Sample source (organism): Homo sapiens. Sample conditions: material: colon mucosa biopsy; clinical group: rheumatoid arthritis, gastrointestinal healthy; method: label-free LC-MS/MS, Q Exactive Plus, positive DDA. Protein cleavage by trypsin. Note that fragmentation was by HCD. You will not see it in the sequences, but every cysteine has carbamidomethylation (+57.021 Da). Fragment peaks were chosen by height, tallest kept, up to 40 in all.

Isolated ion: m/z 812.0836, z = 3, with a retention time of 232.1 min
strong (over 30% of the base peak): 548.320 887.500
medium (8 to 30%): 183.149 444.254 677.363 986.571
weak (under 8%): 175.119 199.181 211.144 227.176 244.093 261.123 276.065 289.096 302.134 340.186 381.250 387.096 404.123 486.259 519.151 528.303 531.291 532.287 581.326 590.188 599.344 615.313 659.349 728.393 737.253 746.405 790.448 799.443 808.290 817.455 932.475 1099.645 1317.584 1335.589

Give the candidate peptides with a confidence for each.
LLTAEAFADCQDLVPLEPYLR, probability 99%

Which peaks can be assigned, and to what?
175.119 -> y1; 183.149 -> int(PL-CO); 199.181 -> a2; 211.144 -> int(PL); 227.176 -> b2; 244.093 -> int(QD); 261.123 -> int(PY); 276.065 -> int(DC); 289.096 -> int(CQ); 302.134 -> int(TAE); 340.186 -> int(PLE); 381.250 -> b4-H2O; 404.123 -> int(DCQ); 444.254 -> y7++; 519.151 -> int(DCQD); 528.303 -> b5; 531.291 -> y4-NH3; 548.320 -> y4; 581.326 -> b6-H2O; 599.344 -> b6; 659.349 -> y5-H2O; 677.363 -> y5; 728.393 -> b7-H2O; 746.405 -> b7; 790.448 -> y6; 799.443 -> b8-H2O; 817.455 -> b8; 887.500 -> y7; 932.475 -> b9; 986.571 -> y8; 1099.645 -> y9; 1317.584 -> b12-H2O; 1335.589 -> b12

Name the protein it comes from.
Mucin-2 (MUC2, Q02817), residues 228 to 248.

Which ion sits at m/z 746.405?
m/z 746.405, ion b7, the first 7 residues (LLTAEAF), charge 1+.

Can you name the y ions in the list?
y1, y4, y5, y6, y7, y8 and y9.